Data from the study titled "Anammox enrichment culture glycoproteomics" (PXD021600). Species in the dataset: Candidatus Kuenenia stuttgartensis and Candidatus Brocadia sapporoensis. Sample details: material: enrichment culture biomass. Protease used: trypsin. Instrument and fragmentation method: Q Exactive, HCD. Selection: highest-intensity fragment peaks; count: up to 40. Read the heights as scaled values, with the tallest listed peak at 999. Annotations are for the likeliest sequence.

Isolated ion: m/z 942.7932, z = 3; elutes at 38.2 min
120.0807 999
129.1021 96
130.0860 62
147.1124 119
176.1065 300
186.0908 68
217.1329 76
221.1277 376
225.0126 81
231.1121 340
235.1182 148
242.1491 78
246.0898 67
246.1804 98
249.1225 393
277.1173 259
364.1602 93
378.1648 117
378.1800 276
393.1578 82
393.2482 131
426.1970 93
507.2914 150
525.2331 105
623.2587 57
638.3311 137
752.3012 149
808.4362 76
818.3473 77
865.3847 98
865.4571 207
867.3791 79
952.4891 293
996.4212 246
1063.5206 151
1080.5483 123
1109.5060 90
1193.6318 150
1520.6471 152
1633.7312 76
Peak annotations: y1 147.1124, y2 246.1804, y3 393.2482, y4 507.2914, y5 638.3311, y7 808.4362, y8 865.4571, y9 952.4891, y10 1080.5483, y11 1193.6318, b2 249.1225, b4 525.2331, b12 1520.6471, b13 1633.7312, y1-H2O 129.1021, y1-NH3 130.0860, y10-NH3 1063.5206, b2-H2O 231.1121, b3-H2O 378.1800, a2 221.1277, internal-PH 235.1182, internal-IQ 242.1491, internal-MN 246.0898, internal-FE 277.1173, internal-PHE 364.1602, internal-TFE 378.1648, internal-MNF 393.1578, internal-PHEMQ 623.2587, internal-PHEMQE 752.3012, immonium F 120.0807
Putative peptide: FTFEPFPHEMQEIIQSGGLMNFVK (confidence 99%)
Modifications: none
Formula: C131H192N30O36S2
Precursor mass error: +0.7 ppm
Intensity explained: 82%
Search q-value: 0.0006
Source protein: 3-isopropylmalate dehydratase small subunit (leuD, Q1Q105)
Protein positions: 134-157
Taxon: Kuenenia stuttgartiensis